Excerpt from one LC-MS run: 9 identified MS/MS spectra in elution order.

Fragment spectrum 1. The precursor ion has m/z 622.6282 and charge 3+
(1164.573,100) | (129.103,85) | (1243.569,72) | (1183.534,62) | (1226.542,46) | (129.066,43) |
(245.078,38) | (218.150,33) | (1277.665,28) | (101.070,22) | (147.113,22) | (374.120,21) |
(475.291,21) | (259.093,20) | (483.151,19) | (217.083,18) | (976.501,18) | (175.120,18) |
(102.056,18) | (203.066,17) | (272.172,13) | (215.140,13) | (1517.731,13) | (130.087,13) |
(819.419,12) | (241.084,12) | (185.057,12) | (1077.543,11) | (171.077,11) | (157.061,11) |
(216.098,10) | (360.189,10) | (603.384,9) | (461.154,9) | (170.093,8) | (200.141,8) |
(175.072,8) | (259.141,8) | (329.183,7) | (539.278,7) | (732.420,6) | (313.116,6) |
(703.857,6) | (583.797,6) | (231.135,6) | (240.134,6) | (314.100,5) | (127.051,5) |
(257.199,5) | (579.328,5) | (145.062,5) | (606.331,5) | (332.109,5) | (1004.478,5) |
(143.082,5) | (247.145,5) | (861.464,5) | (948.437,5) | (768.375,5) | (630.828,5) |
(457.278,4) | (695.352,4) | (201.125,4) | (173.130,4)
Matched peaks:
| m/z | ion |
|---|---|
| 147.113 | y1 +K |
| 218.150 | y2 +A |
| 475.291 | y4 +KE |
| 603.384 | y5 +K |
| 732.420 | y6 +E |
| 861.464 | y7 +E |
| 976.501 | y8 +D |
| 1077.543 | y9 +T |
| 539.278 | y9++ |
| 1164.573 | y10 +S |
| 1277.665 | y11 +L |
| 703.857 | y12++ +E |
| 768.375 | y13++ +E |
| 129.066 | b2 +AG |
| 216.098 | b3 +S |
| 129.103 | y1-H2O |
| 130.087 | y1-NH3 |
| 200.141 | y2-H2O |
| 201.125 | y2-NH3 |
| 329.183 | y3-H2O |
| 457.278 | y4-H2O |
| 630.828 | y11-NH3++ |
| 695.352 | y12-NH3++ |
| 1517.731 | y13-H2O |
| 313.116 | b4-H2O |
| 101.070 | a2 |
| 314.100 | int SDE-H2O |
| 332.109 | int SDE |
| 374.120 | int DEE |
| 461.154 | int SDEE |
| 102.056 | imm E |
Top hit: AGSDEELSTDEEKKEAK - 99%
Molecular formula: C75H124N20O35
Matched intensity: 53%
Protein match: Chaperone protein HtpG (htpG, A0AA87NRT2)

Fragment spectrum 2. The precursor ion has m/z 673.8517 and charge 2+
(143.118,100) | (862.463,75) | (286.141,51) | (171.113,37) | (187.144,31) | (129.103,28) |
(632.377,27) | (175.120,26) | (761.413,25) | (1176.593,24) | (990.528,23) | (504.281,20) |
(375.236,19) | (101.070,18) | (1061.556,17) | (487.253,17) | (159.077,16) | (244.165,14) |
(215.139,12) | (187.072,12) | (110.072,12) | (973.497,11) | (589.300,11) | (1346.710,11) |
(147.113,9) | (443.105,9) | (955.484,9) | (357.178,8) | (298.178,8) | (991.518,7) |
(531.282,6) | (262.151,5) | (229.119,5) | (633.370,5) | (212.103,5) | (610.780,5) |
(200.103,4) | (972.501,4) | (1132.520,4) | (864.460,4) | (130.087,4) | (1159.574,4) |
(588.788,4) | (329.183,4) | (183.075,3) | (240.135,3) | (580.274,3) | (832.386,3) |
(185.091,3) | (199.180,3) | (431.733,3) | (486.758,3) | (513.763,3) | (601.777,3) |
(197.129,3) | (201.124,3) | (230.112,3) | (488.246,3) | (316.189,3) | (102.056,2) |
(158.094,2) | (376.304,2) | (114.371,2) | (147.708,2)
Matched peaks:
| m/z | ion |
|---|---|
| 175.120 | y1 +R |
| 262.151 | y2 +S |
| 375.236 | y3 +L |
| 632.377 | y5 +EK |
| 761.413 | y6 +E |
| 862.463 | y7 +T |
| 431.733 | y7++ |
| 990.528 | y8 +Q |
| 1061.556 | y9 +A |
| 531.282 | y9++ |
| 1176.593 | y10 +D |
| 588.788 | y10++ |
| 171.113 | b2 +GI |
| 286.141 | b3 +D |
| 357.178 | b4 +A |
| 158.094 | y1-NH3 |
| 972.501 | y8-H2O |
| 973.497 | y8-NH3 |
| 486.758 | y8-H2O++ |
| 487.253 | y8-NH3++ |
| 1159.574 | y10-NH3 |
| 580.274 | y10-NH3++ |
| 143.118 | a2 |
| 329.183 | a4 |
| 159.077 | int DA-CO |
| 187.072 | int DA |
| 200.103 | int AQ |
| 201.124 | int LS |
| 212.103 | int QT-H2O |
| 229.119 | int ID |
| 230.112 | int QT |
| 101.070 | imm Q |
| 102.056 | imm E |
Top hit: GIDAQTEEKLSR - 98%
Molecular formula: C55H95N17O22
Matched intensity: 70%
Protein match: Asparagine--tRNA ligase (asnS, A0AA87TEW4)

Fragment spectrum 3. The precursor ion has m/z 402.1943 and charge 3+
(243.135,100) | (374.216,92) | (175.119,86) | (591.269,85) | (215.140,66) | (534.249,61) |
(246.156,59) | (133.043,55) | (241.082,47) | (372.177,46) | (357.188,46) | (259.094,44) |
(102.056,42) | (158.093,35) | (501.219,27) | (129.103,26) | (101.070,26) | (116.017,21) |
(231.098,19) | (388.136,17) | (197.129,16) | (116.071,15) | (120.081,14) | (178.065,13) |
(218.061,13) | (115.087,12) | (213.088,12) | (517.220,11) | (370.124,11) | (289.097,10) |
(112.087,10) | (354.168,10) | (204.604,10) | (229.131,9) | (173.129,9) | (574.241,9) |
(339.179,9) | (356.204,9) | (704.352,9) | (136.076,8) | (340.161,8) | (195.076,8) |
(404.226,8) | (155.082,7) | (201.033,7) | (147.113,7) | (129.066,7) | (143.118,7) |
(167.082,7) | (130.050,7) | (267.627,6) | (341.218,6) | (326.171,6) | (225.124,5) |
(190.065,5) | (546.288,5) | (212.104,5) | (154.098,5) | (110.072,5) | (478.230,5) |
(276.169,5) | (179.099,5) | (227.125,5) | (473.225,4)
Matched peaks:
| m/z | ion |
|---|---|
| 175.119 | y1 +R |
| 246.156 | y2 +A |
| 374.216 | y3 +Q |
| 534.249 | y4 +C[Carbamidomethyl] |
| 267.627 | y4++ |
| 591.269 | y5 +G |
| 704.352 | y6 +L |
| 243.135 | b2 +IE |
| 372.177 | b3 +E |
| 501.219 | b4 +E |
| 158.093 | y1-NH3 |
| 229.131 | y2-NH3 |
| 356.204 | y3-H2O |
| 357.188 | y3-NH3 |
| 179.099 | y3-NH3++ |
| 517.220 | y4-NH3 |
| 574.241 | y5-NH3 |
| 225.124 | b2-H2O |
| 354.168 | b3-H2O |
| 215.140 | a2 |
| 473.225 | a4 |
| 190.065 | int GC[Carbamidomethyl]-CO |
| 218.061 | int GC[Carbamidomethyl] |
| 231.098 | int EE-CO |
| 241.082 | int EE-H2O |
| 259.094 | int EE |
| 289.097 | int C[Carbamidomethyl]Q |
| 370.124 | int EEE-H2O |
| 388.136 | int EEE |
| 101.070 | imm Q |
| 102.056 | imm E |
| 112.087 | imm R-NH3 |
| 133.043 | imm C(cam) |
Top hit: IEEELGC[Carbamidomethyl]QAR - 99%
Molecular formula: C48H81N15O19S
Matched intensity: 79%
Protein match: Enolase (eno, A0AA87NK67)

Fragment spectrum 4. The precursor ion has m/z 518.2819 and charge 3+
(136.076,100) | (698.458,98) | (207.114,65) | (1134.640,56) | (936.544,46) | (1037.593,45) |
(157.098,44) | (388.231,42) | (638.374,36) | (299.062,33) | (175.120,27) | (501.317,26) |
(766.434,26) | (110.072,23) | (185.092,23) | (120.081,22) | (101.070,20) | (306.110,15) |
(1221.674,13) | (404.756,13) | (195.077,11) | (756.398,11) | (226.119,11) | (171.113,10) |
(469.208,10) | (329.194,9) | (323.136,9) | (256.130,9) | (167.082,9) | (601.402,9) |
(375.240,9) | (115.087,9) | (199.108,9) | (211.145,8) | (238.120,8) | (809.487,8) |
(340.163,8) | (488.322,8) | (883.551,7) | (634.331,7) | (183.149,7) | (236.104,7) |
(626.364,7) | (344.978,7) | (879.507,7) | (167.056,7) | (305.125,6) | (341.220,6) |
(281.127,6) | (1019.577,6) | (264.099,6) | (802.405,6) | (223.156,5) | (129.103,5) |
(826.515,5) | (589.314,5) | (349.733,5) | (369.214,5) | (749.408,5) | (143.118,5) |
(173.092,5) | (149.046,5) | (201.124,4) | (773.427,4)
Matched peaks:
| m/z | ion |
|---|---|
| 175.120 | y1 +R |
| 388.231 | y4 +GGV |
| 501.317 | y5 +I |
| 638.374 | y6 +H |
| 766.434 | y7 +Q |
| 936.544 | y9 +GL |
| 1037.593 | y10 +T |
| 1134.640 | y11 +P |
| 1221.674 | y12 +S |
| 749.408 | y7-NH3 |
| 1019.577 | y10-H2O |
| 207.114 | a2 |
| 129.103 | int GV-CO |
| 143.118 | int GL-CO |
| 157.098 | int GV |
| 167.082 | int PS-H2O |
| 171.113 | int GL |
| 185.092 | int PS |
| 199.108 | int PT |
| 238.120 | int APS-H2O |
| 256.130 | int APS |
| 369.214 | int PTGL |
| 634.331 | int PTGLQH |
| 101.070 | imm Q |
| 110.072 | imm H |
| 136.076 | imm Y |
Top hit: YAPSPTGLQHIGGVR - 99%
Molecular formula: C69H109N21O20
Matched intensity: 62%
Protein match: Glutamate--tRNA ligase (gltX, A0AA87NMK8)

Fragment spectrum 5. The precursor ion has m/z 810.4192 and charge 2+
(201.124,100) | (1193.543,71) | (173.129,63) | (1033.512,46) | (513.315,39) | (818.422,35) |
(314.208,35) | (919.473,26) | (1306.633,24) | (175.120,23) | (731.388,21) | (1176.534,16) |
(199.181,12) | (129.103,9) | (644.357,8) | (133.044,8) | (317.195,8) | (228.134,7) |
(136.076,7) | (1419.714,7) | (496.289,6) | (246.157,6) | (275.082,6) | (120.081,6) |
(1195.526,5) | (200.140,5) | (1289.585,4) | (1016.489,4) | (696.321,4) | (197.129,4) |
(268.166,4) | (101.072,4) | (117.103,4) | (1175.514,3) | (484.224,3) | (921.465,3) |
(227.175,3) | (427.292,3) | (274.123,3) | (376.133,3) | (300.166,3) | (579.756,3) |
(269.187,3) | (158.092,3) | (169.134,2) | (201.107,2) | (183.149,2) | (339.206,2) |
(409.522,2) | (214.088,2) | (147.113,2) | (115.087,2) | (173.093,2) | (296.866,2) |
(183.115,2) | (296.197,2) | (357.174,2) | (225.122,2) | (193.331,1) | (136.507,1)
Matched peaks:
| m/z | ion |
|---|---|
| 175.120 | y1 +R |
| 246.157 | y2 +A |
| 317.195 | y3 +A |
| 513.315 | y5 +PV |
| 644.357 | y6 +M |
| 731.388 | y7 +S |
| 818.422 | y8 +S |
| 919.473 | y9 +T |
| 1033.512 | y10 +N |
| 1193.543 | y11 +C[Carbamidomethyl] |
| 1306.633 | y12 +I |
| 1419.714 | y13 +I |
| 201.124 | b2 +TV |
| 314.208 | b3 +I |
| 427.292 | b4 +I |
| 158.092 | y1-NH3 |
| 300.166 | y3-NH3 |
| 496.289 | y5-NH3 |
| 1016.489 | y10-NH3 |
| 183.115 | b2-H2O |
| 296.197 | b3-H2O |
| 173.129 | a2 |
| 169.134 | int PV-CO |
| 197.129 | int PV |
| 199.181 | int II-CO |
| 227.175 | int II |
| 268.166 | int PVA |
| 274.123 | int IC[Carbamidomethyl] |
| 275.082 | int C[Carbamidomethyl]N |
| 339.206 | int PVAA |
| 376.133 | int C[Carbamidomethyl]NT |
| 133.044 | imm C(cam) |
Top hit: TVIIC[Carbamidomethyl]NTSSMPVAAR - 99%
Molecular formula: C67H118N20O22S2
Matched intensity: 84%

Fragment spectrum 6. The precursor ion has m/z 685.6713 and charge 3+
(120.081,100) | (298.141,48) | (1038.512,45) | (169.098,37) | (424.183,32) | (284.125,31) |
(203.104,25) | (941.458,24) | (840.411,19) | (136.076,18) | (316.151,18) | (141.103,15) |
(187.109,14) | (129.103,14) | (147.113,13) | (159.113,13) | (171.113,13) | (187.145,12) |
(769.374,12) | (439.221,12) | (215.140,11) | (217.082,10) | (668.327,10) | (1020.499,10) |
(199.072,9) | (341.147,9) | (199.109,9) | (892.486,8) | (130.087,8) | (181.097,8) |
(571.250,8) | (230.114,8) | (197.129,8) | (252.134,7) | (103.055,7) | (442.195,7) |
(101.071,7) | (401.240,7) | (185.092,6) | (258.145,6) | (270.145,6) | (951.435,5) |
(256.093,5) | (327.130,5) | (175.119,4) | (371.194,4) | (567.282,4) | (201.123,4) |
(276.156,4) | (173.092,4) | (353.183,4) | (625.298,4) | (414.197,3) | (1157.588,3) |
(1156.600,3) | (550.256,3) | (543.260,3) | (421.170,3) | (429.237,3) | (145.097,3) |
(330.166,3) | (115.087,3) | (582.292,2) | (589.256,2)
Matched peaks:
| m/z | ion |
|---|---|
| 147.113 | y1 +K |
| 276.156 | y2 +E |
| 439.221 | y3 +Y |
| 567.282 | y4 +Q |
| 668.327 | y5 +T |
| 840.411 | y7 +AT |
| 941.458 | y8 +T |
| 1038.512 | y9 +P |
| 187.109 | b2 +VS |
| 316.151 | b3 +E |
| 429.237 | b4 +I |
| 769.374 | b8 |
| 129.103 | y1-H2O |
| 130.087 | y1-NH3 |
| 258.145 | y2-H2O |
| 550.256 | y4-NH3 |
| 1020.499 | y9-H2O |
| 169.098 | b2-H2O |
| 298.141 | b3-H2O |
| 159.113 | a2 |
| 401.240 | a4 |
| 145.097 | int TA-CO |
| 171.113 | int PT-CO |
| 173.092 | int TA |
| 181.097 | int PT-H2O |
| 185.092 | int TT-H2O |
| 199.072 | int SE-H2O |
| 199.109 | int PT |
| 203.104 | int TT |
| 217.082 | int SE |
| 230.114 | int TQ |
| 252.134 | int PTA-H2O |
| 270.145 | int PTA |
| 284.125 | int PAD |
| 330.166 | int SEI |
| 341.147 | int PADG |
| 371.194 | int PTAT |
| 421.170 | int QYE |
| 442.195 | int PADGT |
| 101.071 | imm Q |
| 120.081 | imm F |
| 136.076 | imm Y |
Top hit: VSEIPADGTFPTATTQYEK - 99%
Molecular formula: C91H139N21O33
Matched intensity: 80%
Protein match: Pyruvate:ferredoxin (Flavodoxin) oxidoreductase (HMPREF9195_00206, A0AA87NRN2)

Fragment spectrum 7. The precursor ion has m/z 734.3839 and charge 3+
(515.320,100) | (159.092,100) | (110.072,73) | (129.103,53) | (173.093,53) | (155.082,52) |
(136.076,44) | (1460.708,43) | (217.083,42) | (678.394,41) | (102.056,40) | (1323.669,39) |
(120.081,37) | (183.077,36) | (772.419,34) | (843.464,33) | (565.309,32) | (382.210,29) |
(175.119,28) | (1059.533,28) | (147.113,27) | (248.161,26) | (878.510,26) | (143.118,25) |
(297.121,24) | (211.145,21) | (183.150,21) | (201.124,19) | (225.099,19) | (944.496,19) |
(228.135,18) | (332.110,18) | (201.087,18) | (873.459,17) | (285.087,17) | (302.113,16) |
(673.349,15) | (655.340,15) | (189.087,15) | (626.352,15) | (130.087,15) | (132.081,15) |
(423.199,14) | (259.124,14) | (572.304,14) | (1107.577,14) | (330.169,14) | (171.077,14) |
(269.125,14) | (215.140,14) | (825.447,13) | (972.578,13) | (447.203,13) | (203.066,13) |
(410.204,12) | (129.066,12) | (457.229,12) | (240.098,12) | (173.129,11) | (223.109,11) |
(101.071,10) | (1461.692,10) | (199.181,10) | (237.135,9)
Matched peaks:
| m/z | ion |
|---|---|
| 175.119 | y1 +R |
| 565.309 | y4 +NYL |
| 678.394 | y5 +I |
| 878.510 | y7 +SL |
| 1107.577 | y9 +ND |
| 1460.708 | y12 +HSE |
| 201.087 | b2 +EA |
| 183.077 | b2-H2O |
| 240.098 | b3-H2O |
| 297.121 | b4-H2O |
| 410.204 | b5-H2O |
| 102.056 | a1 |
| 173.093 | a2 |
| 228.135 | int GGI |
| 110.072 | imm H |
| 136.076 | imm Y |
Top hit: EAGGILTVHSENDSLINYLR - 90%
Molecular formula: C95H153N27O33
Matched intensity: 32%
Protein match: Dihydropyrimidinase (HMPREF9195_02030, A0AA87TE55)

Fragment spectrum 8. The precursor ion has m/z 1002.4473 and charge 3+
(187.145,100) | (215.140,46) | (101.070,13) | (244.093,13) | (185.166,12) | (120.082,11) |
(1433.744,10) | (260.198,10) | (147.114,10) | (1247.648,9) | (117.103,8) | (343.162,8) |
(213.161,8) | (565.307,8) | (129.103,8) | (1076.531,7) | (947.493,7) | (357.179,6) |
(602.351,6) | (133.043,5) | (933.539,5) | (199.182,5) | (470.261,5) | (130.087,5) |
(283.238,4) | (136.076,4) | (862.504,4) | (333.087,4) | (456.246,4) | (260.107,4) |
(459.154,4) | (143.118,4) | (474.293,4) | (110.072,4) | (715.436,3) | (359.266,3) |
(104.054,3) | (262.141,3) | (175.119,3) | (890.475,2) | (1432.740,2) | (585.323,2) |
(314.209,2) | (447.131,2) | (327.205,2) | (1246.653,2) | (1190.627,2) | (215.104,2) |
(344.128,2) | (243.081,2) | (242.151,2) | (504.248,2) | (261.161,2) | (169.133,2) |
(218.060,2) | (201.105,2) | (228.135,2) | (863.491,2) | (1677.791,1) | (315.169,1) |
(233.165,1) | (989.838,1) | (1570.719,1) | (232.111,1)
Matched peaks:
| m/z | ion |
|---|---|
| 147.114 | y1 +K |
| 260.198 | y2 +L |
| 359.266 | y3 +V |
| 474.293 | y4 +D |
| 602.351 | y5 +Q |
| 715.436 | y6 +I |
| 862.504 | y7 +F |
| 933.539 | y8 +A |
| 215.140 | b2 +TI |
| 314.209 | b3 +V |
| 129.103 | y1-H2O |
| 130.087 | y1-NH3 |
| 585.323 | y5-NH3 |
| 187.145 | a2 |
| 185.166 | int IV-CO |
| 213.161 | int IV |
| 215.104 | int DV |
| 218.060 | int C[Carbamidomethyl]G |
| 232.111 | int VC[Carbamidomethyl]-CO |
| 233.165 | int FI-CO |
| 242.151 | int IQ |
| 244.093 | int QD |
| 260.107 | int VC[Carbamidomethyl] |
| 261.161 | int FI |
| 333.087 | int C[Carbamidomethyl]GD |
| 343.162 | int QDV |
| 357.179 | int IQD |
| 447.131 | int C[Carbamidomethyl]GDN |
| 456.246 | int IQDV |
| 504.248 | int FIQD |
| 101.070 | imm Q |
| 104.054 | imm M |
| 110.072 | imm H |
| 120.082 | imm F |
| 133.043 | imm C(cam) |
| 136.076 | imm Y |
Top hit: TIVC[Carbamidomethyl]GDNYFNDHTDEC[Carbamidomethyl]MAFIQDVLK - 90%
Molecular formula: C129H193N33O44S3
Matched intensity: 76%
Protein match: Glycine/betaine/sarcosine/D-proline reductase family selenoprotein B (HMPREF9195_00486, A0AA87TFR0)

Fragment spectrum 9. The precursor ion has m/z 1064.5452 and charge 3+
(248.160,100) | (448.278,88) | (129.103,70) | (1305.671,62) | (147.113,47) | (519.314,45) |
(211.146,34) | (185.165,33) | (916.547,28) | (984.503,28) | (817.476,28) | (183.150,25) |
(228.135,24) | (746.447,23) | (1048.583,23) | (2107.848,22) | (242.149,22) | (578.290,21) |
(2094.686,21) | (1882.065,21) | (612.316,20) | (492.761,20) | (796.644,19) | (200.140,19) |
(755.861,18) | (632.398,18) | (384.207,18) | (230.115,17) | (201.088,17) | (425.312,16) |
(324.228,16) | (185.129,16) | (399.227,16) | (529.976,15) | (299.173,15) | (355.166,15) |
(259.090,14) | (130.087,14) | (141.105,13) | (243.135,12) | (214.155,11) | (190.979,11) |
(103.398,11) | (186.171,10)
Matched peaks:
| m/z | ion |
|---|---|
| 147.113 | y1 +K |
| 248.160 | y2 +T |
| 448.278 | y4 +SI |
| 519.314 | y5 +A |
| 632.398 | y6 +I |
| 746.447 | y7 +N |
| 817.476 | y8 +A |
| 916.547 | y9 +V |
| 1305.671 | y12 +EEM |
| 242.149 | b2 +QL |
| 984.503 | b10 |
| 129.103 | y1-H2O |
| 130.087 | y1-NH3 |
| 214.155 | a2 |
| 185.129 | int IA |
| 200.140 | int LN-CO |
| 201.088 | int AE |
| 228.135 | int LN |
| 230.115 | int TQ |
| 243.135 | int IE |
| 299.173 | int ANI |
Top hit: QLNGSIATQAASVAESSSAIEEMVANIASITK - 90%
Molecular formula: C133H227N37O51S
Matched intensity: 62%
Protein match: Methyl-accepting chemotaxis protein (HMPREF9195_00228, A0AA87TFH6)

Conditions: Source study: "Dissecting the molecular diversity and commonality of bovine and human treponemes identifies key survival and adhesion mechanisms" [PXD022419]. Experimental condition: organism: Treponema sp. T19; material: cell pellet. Proteolysis was carried out with trypsin. Source instrument: Q Exactive.